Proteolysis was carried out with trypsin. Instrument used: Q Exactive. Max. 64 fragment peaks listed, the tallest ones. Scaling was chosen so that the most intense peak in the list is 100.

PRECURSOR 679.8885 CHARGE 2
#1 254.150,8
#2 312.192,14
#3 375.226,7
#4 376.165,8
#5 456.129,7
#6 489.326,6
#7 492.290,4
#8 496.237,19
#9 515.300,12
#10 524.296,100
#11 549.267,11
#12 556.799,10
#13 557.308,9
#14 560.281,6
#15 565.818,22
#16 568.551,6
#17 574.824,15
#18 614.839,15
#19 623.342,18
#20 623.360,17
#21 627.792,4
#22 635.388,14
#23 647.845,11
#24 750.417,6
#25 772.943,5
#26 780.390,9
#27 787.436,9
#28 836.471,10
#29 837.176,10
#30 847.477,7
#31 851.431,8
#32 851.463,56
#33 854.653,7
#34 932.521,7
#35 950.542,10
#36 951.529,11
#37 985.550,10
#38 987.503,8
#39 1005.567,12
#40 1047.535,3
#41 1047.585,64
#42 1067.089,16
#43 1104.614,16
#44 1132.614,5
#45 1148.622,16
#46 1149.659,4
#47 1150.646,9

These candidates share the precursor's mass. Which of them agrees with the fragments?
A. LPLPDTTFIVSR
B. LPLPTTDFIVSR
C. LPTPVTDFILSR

It is C, LPTPVTDFILSR.

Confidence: high
Assigned peaks:
mz,ion
312.192,b3
524.296,y9(2+)
565.818,y10-18(2+)
574.824,y10(2+)
614.839,y11-17(2+)
623.342,y11(2+)
635.388,y5
750.417,y6
851.463,y7
932.521,y8-18
1047.585,y9
1148.622,y10